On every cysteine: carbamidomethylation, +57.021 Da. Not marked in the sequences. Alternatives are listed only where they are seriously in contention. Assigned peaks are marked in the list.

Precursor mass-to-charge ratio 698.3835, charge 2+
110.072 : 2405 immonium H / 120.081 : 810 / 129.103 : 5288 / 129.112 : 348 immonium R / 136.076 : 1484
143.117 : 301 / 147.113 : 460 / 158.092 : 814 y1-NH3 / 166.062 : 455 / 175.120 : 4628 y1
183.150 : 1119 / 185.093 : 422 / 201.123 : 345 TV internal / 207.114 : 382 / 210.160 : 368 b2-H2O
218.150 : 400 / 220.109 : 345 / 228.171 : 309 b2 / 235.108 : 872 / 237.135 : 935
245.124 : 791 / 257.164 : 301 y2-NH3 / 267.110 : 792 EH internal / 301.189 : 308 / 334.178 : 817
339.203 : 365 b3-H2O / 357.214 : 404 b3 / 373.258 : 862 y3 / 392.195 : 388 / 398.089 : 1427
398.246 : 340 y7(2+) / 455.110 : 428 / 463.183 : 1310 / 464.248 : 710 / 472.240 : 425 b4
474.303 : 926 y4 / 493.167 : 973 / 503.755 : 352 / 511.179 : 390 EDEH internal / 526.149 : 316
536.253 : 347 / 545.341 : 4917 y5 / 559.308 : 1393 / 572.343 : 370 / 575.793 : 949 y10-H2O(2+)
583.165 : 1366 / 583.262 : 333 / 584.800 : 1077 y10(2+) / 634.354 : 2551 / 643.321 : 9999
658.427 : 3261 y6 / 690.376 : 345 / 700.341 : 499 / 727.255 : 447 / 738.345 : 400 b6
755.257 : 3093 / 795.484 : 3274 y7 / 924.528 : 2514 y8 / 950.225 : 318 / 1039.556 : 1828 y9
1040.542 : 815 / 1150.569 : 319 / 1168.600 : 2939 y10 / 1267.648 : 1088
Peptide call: KVEDEHIATVVR
Posterior probability: 99%
Precursor error: +0.5 ppm | Explained intensity: 44% | Protein: Methionine synthase (NCU10020, Q7S0I6) | Position in protein: 41-52

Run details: The biological material was derived from Neurospora crassa. Recorded for this sample: strain: FGSC 2489; genotype: wild type; medium: Vogel's salts, pre-grown on 2% sucrose; treatment: D-xylose; dose: 2 mM; time: 2 minute. Digested with trypsin. What were the spectra measured on? Q Exactive.